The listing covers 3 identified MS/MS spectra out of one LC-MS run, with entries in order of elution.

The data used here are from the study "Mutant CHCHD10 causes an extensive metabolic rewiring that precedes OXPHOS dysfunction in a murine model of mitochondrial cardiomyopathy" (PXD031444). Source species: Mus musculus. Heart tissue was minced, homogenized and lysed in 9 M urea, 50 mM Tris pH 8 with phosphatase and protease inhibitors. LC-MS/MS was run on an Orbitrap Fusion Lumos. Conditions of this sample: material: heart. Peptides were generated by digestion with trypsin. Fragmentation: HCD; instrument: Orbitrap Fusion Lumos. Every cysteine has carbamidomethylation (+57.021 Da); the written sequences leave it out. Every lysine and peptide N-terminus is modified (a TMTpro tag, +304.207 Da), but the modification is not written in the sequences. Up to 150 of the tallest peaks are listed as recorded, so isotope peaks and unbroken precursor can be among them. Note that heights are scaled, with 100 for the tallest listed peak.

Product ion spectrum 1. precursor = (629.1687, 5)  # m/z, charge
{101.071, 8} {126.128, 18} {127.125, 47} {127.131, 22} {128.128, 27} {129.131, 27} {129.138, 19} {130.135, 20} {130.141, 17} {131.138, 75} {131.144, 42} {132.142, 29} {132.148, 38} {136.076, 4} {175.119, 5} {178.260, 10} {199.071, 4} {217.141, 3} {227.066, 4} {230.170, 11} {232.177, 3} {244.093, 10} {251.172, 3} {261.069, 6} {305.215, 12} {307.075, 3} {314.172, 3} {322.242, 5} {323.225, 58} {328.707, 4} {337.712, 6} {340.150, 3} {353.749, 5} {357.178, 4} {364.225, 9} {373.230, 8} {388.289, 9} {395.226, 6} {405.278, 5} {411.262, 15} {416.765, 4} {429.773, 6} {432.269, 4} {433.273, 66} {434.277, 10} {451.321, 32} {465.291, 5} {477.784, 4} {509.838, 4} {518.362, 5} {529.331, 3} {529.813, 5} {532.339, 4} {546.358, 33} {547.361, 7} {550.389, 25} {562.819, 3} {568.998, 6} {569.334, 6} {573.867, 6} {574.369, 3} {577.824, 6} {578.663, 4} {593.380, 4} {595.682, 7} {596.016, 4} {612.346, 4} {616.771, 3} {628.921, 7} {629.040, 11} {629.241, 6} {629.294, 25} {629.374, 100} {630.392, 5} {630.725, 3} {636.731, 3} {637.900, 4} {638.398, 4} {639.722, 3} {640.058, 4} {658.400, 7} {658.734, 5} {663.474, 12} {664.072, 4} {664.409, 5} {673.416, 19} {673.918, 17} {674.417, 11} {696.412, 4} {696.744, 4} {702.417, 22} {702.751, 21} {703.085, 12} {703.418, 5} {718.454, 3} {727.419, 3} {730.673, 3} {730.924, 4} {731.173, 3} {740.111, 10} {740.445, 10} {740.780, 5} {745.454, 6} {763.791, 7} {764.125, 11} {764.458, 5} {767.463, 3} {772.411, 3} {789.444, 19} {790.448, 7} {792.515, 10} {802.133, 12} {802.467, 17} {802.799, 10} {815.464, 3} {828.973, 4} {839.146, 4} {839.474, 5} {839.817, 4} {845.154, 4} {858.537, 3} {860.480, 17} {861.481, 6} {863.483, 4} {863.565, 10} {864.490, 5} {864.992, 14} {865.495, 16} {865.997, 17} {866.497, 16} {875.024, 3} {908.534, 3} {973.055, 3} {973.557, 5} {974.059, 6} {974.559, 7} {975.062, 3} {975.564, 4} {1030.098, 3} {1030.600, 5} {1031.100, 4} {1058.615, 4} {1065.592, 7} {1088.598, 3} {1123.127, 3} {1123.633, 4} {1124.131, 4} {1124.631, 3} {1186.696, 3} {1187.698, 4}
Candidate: QIQDAIDM(ox)EKAQQALVQKR (90%)
Mods: oxidation on M8
Monoisotopic mass: 3140.7798 Da
From protein: ATP synthase peripheral stalk subunit b, mitochondrial (Atp5pb, Q9CQQ7)
Stretches of unproven order: Q3-D4, M8-E9, A14-K18
Labelled peaks:
131.138 tag reporter
433.273 b1
127.125 tag reporter
131.144 tag reporter
132.148 tag reporter
546.358 b2
132.142 tag reporter
128.128 tag reporter
129.131 tag reporter
127.131 tag reporter
130.135 tag reporter
129.138 tag reporter
673.416 y9^2
789.444 b4
126.128 tag reporter
860.480 b5
673.918 y9^2 isotope
130.141 tag reporter
305.215 intact tag
674.417 y9^2 2nd isotope
434.277 b1 isotope
101.071 imm(Q)
547.361 b2 isotope
790.448 b4 isotope
861.481 b5 isotope
573.867 y7^2
973.557 b6
405.278 a1
175.119 y1
518.362 a2
637.900 y8^2
357.178 IQD internal
638.398 y8^2 isotope
593.380 y10^3
509.838 y6^2
772.411 b4-NH3
1088.598 b7
574.369 y7^2 isotope
529.331 b2-NH3
718.454 y3-NH3

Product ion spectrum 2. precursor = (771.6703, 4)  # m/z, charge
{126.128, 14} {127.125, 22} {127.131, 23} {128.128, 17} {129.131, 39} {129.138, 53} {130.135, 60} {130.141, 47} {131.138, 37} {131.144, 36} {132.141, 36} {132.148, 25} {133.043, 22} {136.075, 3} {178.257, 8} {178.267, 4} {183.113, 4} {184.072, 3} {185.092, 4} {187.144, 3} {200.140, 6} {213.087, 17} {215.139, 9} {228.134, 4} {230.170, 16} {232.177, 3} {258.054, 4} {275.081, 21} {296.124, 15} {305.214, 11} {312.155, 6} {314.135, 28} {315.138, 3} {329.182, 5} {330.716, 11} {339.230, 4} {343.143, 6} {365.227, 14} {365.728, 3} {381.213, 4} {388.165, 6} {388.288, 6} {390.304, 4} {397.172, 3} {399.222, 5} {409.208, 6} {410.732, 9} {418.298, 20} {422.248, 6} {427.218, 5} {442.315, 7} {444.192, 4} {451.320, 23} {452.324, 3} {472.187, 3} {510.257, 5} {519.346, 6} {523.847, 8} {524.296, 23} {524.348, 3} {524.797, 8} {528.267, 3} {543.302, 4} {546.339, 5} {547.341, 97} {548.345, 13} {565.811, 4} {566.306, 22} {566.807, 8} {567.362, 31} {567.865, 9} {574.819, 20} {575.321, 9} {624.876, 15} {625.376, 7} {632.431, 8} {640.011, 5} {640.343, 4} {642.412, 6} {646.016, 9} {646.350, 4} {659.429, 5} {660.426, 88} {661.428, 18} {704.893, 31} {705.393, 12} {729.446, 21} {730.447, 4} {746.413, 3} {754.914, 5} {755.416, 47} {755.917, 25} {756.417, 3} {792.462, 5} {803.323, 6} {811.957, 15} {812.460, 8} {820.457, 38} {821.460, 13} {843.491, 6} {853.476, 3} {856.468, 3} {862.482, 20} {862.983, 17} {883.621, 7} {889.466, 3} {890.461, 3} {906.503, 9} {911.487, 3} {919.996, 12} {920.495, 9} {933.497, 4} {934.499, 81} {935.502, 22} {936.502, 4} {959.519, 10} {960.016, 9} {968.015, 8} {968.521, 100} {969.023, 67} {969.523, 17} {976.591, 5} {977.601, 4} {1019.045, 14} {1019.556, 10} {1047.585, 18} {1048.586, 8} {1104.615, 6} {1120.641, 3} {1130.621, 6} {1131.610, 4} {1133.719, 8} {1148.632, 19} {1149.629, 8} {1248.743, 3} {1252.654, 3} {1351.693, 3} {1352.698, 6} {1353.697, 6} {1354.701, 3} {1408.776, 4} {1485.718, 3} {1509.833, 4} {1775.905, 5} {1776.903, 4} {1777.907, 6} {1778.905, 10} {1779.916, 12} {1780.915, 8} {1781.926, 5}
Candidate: LEICNLTPDTLTCDSYKK (99%)
Mods: only the fixed ones
Monoisotopic mass: 3082.6500 Da
Stretches of unproven order: none
Labelled peaks:
968.521 y11^2
547.341 b2
660.426 b3
934.499 b5
969.023 y11^2 isotope
130.135 tag reporter
129.138 tag reporter
755.416 y7^2
130.141 tag reporter
129.131 tag reporter
820.457 b4
131.138 tag reporter
131.144 tag reporter
132.141 tag reporter
704.893 y6^2
567.362 y4^2
314.135 TPD internal
132.148 tag reporter
755.917 y7^2 isotope
127.131 tag reporter
451.320 y1
133.043 imm(C(cam))
127.125 tag reporter
935.502 b5 isotope
275.081 CN internal
418.298 b1
862.482 y9^2
1148.632 b7
1047.585 b6
661.428 b3 isotope
213.087 PD internal
862.983 y9^2 isotope
969.523 y11^2 2nd isotope
128.128 tag reporter
624.876 y5^2
811.957 y8^2
296.124 TPD-H2O internal
1019.045 y12^2
126.128 tag reporter
548.345 b2 isotope
821.460 b4 isotope
705.393 y6^2 isotope
919.996 y10^2
305.214 intact tag
959.519 y11-H2O^2
567.865 y4^2 isotope
215.139 LT internal
920.495 y10^2 isotope
906.503 a5
960.016 y11-H2O^2 isotope
646.016 y11^3
1149.629 b7 isotope
1133.719 y4
812.460 y8^2 isotope
1048.586 b6 isotope
632.431 a3
523.847 y3^2
442.315 y2^2
625.376 y5^2 isotope
883.621 y2
200.140 NL-CO internal
388.165 ICN internal
1130.621 b7-H2O
642.412 b3-H2O
519.346 a2
792.462 a4
329.182 NLT internal
427.218 LTPD internal
228.134 NL internal
1131.610 b7-NH3
185.092 PD-CO internal
1408.776 y6
1509.833 y7
390.304 a1
936.502 b5 2nd isotope
646.350 y11^3 isotope
528.267 PDTLT internal
187.144 LT-CO internal
1248.743 y5
756.417 y7^2 2nd isotope
452.324 y1 isotope
853.476 y9-H2O^2
889.466 y17^3
1120.641 a7
524.348 y3^2 isotope
136.075 imm(Y)
315.138 TPD internal isotope
911.487 y10-NH3^2
746.413 y7-H2O^2

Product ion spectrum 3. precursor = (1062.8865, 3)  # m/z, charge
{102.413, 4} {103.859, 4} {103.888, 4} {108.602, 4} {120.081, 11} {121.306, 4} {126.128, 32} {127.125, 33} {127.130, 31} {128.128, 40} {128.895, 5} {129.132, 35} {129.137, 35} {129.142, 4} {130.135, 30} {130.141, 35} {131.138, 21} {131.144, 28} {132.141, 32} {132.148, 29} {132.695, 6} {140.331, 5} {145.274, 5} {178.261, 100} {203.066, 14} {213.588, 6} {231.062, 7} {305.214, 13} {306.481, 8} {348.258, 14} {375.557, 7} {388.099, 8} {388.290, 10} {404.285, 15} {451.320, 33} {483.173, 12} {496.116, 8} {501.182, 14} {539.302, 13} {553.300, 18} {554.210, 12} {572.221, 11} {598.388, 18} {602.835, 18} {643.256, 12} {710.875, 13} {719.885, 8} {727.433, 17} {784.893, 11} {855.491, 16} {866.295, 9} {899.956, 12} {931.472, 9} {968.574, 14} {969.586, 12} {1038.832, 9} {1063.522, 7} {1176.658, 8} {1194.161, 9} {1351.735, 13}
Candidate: RIEGGSSNVFSM(ox)FEQTQIQEFK (90%)
Mods: oxidation on M12
Monoisotopic mass: 3185.6312 Da
Stretches of unproven order: R1-N8, M12-Q17
Labelled peaks:
128.128 tag reporter
129.132 tag reporter
129.137 tag reporter
130.141 tag reporter
451.320 y1
127.125 tag reporter
132.141 tag reporter
126.128 tag reporter
127.130 tag reporter
130.135 tag reporter
132.148 tag reporter
131.144 tag reporter
131.138 tag reporter
598.388 y2
602.835 b9^2
553.300 b8^2
727.433 y3
855.491 y4
968.574 y5
305.214 intact tag
710.875 b11-H2O^2
1351.735 b10
120.081 imm(F)
784.893 b12-NH3^2
719.885 b11^2
129.142 tag reporter